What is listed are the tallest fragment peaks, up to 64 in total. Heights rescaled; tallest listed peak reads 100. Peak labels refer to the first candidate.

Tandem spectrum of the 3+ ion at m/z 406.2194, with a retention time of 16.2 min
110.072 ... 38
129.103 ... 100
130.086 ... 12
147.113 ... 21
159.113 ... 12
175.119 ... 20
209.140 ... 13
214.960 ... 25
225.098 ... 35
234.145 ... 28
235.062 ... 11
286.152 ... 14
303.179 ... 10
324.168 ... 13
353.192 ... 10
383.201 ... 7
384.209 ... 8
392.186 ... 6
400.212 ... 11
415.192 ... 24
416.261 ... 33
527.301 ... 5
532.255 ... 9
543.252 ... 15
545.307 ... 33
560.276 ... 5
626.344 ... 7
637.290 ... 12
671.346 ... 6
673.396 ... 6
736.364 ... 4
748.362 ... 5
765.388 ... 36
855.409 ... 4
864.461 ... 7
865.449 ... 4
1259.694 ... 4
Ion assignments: y1 (147.113), y2 (234.145), y6 (765.388), y6²⁺ (383.201), y7 (864.461), b3 (353.192), y1-H2O (129.103), y1-NH3 (130.086), y6-NH3 (748.362), precursor-H2O³⁺ (400.212), internal-SHV (324.168), internal-PYRD (532.255), immonium H (110.072)
Interpretation: KSHVPYRDSK
Posterior probability: 0.90
Elemental formula: C53H85N17O16; Monoisotopic mass: 1215.6360 Da; Precursor error: +0.3 ppm; Matched intensity: 48%; Backbone bonds with an ion: 4 of 9; From protein: Kinesin-like protein KIF18B (Kif18b, Q6PFD6); Residues: 300-309; Precursor neutral mass: 1215.636 Da; Residues the ladder does not order: K1-H3, P5-D8
Further peaks fit a co-eluting peptide: REEQKELQR (3+), giving y1 (175.119), b2 (286.152), y2 (303.179), b3 (415.192), y3 (416.261), b4 (543.252), y4 (545.307), b5 (671.346)

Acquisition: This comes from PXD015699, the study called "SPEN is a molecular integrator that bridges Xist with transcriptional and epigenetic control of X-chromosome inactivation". The sample is from Mus musculus. Sample conditions: material: nuclear extract; extract: GFP-trap immunoprecipitate. The peptides result from digestion with trypsin. Acquisition details: instrument Q Exactive HF-X, fragmentation HCD.